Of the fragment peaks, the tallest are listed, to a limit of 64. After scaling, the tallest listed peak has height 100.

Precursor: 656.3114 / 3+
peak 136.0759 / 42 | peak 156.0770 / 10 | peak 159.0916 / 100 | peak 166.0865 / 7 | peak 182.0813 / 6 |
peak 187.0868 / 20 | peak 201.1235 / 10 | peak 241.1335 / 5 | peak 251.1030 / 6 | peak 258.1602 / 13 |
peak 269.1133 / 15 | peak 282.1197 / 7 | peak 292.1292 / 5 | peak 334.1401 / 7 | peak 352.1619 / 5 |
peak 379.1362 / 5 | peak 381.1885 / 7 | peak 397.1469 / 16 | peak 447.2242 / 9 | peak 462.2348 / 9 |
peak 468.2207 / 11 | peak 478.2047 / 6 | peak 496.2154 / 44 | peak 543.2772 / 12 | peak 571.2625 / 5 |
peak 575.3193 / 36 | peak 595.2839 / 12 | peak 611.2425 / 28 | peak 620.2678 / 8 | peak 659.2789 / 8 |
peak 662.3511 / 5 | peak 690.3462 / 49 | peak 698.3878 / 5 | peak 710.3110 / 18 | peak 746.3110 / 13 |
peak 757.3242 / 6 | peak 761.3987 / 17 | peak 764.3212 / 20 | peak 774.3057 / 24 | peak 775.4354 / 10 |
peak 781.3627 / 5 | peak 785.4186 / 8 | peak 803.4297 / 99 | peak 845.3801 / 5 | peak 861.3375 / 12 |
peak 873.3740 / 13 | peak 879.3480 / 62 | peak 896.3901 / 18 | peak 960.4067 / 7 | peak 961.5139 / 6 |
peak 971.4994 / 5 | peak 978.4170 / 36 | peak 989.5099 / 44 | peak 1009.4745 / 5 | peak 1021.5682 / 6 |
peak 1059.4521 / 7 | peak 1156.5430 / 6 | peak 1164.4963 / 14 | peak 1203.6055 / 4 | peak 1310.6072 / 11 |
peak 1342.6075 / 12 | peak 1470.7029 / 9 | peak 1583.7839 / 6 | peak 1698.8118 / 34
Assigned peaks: 269.1133 y2, 620.2678 y5, 764.3212 y7, 879.3480 y8, 978.4170 y9, 1164.4963 y10, 543.2772 b5, 690.3462 b6, 803.4297 b7, 989.5099 b8, 1203.6055 b10, 1583.7839 b14, 1698.8118 b15, 251.1030 y2-H2O, 746.3110 y7-H2O, 861.3375 y8-H2O, 960.4067 y9-H2O, 785.4186 b7-H2O, 971.4994 b8-H2O, 201.1235 a2, 662.3511 a6, 775.4354 a7, 961.5139 a8, 282.1197 int GSH, 334.1401 int GEF, 352.1619 int HVD, 381.1885 int GSHV, 397.1469 int DGSH, 447.2242 int GEFI, 462.2348 int KGEF, 136.0759 imm. Y, 159.0916 imm. W
Likeliest peptide: DLKGEFIWVDGSHVDYS, high
Modifications: none
Elemental formula: C90H127N21O29
Monoisotopic mass: 1965.9109 Da
From protein: Low affinity immunoglobulin epsilon Fc receptor (FCER2, P06734)
Protein's organism: Homo sapiens
Observed mass: 1965.912 Da
Residues the ladder does not order: D1-E5, G11-S12, H13-V14, Y16-S17

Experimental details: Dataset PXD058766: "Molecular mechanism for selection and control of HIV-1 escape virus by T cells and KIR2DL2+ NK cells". Species listed for the study: Homo sapiens and Human immunodeficiency virus 1. Sample conditions: strain: CD4.221-C*12:02; material: B lymphoblastoid cells; treatment: HIV-1 NL4-3 PolV472A infection; genotype: virus Pol V472A mutant; time: 3 days post infection; extract: HLA class I peptides (W6/32 immunoprecipitation); fraction: even fraction pool. The peptides under study were measured in the absence of a protease digestion step. Mass spectrometer: Q Exactive HF.